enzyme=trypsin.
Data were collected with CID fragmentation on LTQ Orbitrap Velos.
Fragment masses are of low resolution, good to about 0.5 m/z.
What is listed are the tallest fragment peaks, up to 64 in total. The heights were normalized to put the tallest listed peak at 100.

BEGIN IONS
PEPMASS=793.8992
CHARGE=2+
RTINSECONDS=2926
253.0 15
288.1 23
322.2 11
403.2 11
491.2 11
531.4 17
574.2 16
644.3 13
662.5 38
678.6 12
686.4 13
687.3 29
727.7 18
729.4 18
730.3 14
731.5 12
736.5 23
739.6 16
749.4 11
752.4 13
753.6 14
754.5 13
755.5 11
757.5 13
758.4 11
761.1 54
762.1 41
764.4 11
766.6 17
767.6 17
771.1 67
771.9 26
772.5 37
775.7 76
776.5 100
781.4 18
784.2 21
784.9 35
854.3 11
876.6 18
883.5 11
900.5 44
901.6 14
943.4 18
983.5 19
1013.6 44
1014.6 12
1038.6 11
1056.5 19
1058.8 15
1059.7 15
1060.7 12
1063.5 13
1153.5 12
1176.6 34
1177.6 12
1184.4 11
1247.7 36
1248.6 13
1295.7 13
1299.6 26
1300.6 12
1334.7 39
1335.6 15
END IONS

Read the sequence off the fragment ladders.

The neutral mass calculated from the precursor m/z 793.8992 and charge 2+ is 1585.784 Da.

Here is the y series, read from the C-terminus and starting from water plus a proton (19.018):
y2 288.1: +269.1 = maybe L/I + R; order not shown
y3 403.2: +115.1 = D
y4 531.4: +128.2 = K/Q
y5 644.3: +112.9 = L/I
y6 772.5: +128.2 = K/Q
y7 900.5: +128.0 = K/Q
y8 1013.6: +113.1 = L/I
y9 1176.6: +163.0 = Y
y10 1247.7: +71.1 = A
y11 1334.7: +87.0 = S
The gap from the last y ion to the whole peptide (MH+) is 252.1, which corresponds to maybe D + H; order not shown

Here is the b series, read from the N-terminus and starting from a proton (1.007):
b2 253.0: +252.0 = maybe D + H; order not shown
b? 574.2: +321.2 = residues left unassigned
b? 687.3: +113.1 = L/I
b? 943.4: +256.1 = a gap consistent with K/Q + K/Q
b? 1056.5: +113.1 = L/I
b? 1184.4: +127.9 = K/Q
b? 1299.6: +115.2 = D
MH+ minus water minus the last b ion: 269.2 = maybe L/I + R; order not shown

From these steps alone: [gap 252.0]SAYL(K/Q)(K/Q)L(K/Q)D[gap 269.1]. Any L could be I.

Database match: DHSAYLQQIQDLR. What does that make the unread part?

252.0 = DH (calculated 252.086)
269.1 = LR (calculated 269.185)
Total: 1585.785 Da calculated, 1585.784 Da from the precursor.

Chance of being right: 99%
Explained peaks:
mz,ion
253.0,b2
288.1,y2
322.2,b3-H2O
403.2,y3
531.4,y4
574.2,b5
644.3,y5
687.3,b6
736.5,y12^2
772.5,y6
784.9,prec-H2O^2
900.5,y7
901.6,y7 M+1
943.4,b8
1013.6,y8
1014.6,y8 M+1
1038.6,b9-H2O
1056.5,b9
1176.6,y9
1177.6,y9 M+1
1184.4,b10
1247.7,y10
1248.6,y10 M+1
1299.6,b11
1300.6,b11 M+1
1334.7,y11
1335.6,y11 M+1